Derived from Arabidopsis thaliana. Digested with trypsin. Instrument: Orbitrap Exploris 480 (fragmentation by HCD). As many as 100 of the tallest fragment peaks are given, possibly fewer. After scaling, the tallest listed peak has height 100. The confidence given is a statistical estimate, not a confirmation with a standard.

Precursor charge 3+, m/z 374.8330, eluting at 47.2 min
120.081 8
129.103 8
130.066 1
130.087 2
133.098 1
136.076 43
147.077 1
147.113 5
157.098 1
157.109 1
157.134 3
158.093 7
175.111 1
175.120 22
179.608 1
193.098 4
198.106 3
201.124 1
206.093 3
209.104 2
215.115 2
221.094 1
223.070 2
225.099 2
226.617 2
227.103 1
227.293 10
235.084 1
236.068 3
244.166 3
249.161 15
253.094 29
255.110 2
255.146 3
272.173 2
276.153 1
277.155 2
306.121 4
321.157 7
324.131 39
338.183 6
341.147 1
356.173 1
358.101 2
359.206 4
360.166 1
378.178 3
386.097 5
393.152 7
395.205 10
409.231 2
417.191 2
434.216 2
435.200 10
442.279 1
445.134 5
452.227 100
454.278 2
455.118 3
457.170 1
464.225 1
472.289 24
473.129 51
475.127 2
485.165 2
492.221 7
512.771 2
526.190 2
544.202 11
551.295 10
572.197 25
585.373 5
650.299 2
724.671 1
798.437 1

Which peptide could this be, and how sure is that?
DHAC[Methylthio]VVGGYR
Match confidence: very high, 99%
Alternative assignments: -

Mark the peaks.
129.103 (VG-CO internal), 136.076 (imm. Y), 157.098 (VG internal), 157.109 (y1-H2O), 158.093 (y1-NH3), 175.120 (y1), 193.098 (GY-CO internal), 198.106 (y3^2), 209.104 (HA internal), 221.094 (GY internal), 225.099 (a2), 226.617 (y4^2), 235.084 (b2-H2O), 253.094 (b2), 276.153 (y5^2), 306.121 (b3-H2O), 321.157 (y2-NH3), 324.131 (b3), 338.183 (y2), 358.101 (HAC[Methylthio] internal), 378.178 (y3-NH3), 395.205 (y3), 434.216 (y4-H2O), 435.200 (y4-NH3), 445.134 (a4), 452.227 (y4), 455.118 (b4-H2O), 457.170 (HAC[Methylthio]V internal), 473.129 (b4), 544.202 (a5), 551.295 (y5), 572.197 (b5)

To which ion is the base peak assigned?
m/z 452.227: y4, the last 4 residues (GGYR), charge 1+.

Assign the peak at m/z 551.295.
That peak, m/z 551.295, is y5: the last 5 residues (VGGYR), charge 1+.